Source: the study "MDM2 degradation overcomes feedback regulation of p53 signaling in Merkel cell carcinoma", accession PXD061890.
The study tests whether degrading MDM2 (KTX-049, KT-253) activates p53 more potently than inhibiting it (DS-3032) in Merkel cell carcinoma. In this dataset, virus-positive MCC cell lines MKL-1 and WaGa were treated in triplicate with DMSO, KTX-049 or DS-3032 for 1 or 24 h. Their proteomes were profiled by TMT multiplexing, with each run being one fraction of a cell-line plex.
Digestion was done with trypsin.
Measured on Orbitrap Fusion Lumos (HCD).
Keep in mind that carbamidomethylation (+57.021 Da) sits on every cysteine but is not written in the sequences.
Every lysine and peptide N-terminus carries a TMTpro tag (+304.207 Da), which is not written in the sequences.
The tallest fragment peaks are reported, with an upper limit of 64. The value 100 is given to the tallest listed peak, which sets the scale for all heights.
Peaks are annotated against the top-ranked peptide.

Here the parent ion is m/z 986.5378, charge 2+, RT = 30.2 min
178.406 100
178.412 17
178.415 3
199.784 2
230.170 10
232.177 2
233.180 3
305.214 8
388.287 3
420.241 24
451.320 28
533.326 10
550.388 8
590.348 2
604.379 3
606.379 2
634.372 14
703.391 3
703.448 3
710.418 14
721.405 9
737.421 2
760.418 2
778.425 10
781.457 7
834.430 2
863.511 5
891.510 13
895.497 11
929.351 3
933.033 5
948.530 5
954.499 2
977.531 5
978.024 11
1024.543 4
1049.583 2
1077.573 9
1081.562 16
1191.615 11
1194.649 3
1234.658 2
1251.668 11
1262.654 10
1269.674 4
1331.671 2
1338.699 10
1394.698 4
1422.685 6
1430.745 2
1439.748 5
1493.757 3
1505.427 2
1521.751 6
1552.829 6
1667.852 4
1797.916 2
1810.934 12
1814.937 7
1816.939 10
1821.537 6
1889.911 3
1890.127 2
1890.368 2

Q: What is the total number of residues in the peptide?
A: 13 residues.

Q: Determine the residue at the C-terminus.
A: Lysine, written K.

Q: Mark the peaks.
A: [(451.320, "y1 +K"), (550.388, "y2 +V"), (710.418, "y3 +C"), (781.457, "y4 +A"), (895.497, "y5 +N"), (1024.543, "y6 +E"), (1081.562, "y7 +G"), (1194.649, "y8 +L"), (1251.668, "y9 +G"), (1338.699, "y10 +S"), (1439.748, "y11 +T"), (1552.829, "y12 +L"), (420.241, "b1 +D"), (533.326, "b2 +L"), (634.372, "b3 +T"), (721.405, "b4 +S"), (778.425, "b5 +G"), (891.510, "b6 +L"), (948.530, "b7 +G"), (1077.573, "b8 +E"), (1191.615, "b9 +N"), (1262.654, "b10 +A"), (1422.685, "b11 +C"), (1521.751, "b12 +V"), (703.391, "b4-H2O"), (760.418, "b5-H2O"), (606.379, "a3"), (863.511, "a6"), (1049.583, "a8"), (1234.658, "a10"), (1394.698, "a11"), (1493.757, "a12"), (977.531, "prec-H2O++"), (978.024, "prec-NH3++"), (305.214, "whole tag")]

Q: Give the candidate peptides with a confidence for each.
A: DLTSGLGENACVK 99%

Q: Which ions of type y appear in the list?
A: y1, y2, y3, y4, y5, y6, y7, y8, y9, y10, y11 and y12.

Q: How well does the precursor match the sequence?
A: The calculated m/z comes out at 986.5369, for an error of +0.9 ppm.

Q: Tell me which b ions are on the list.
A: b1, b2, b3, b4, b5, b6, b7, b8, b9, b10, b11 and b12.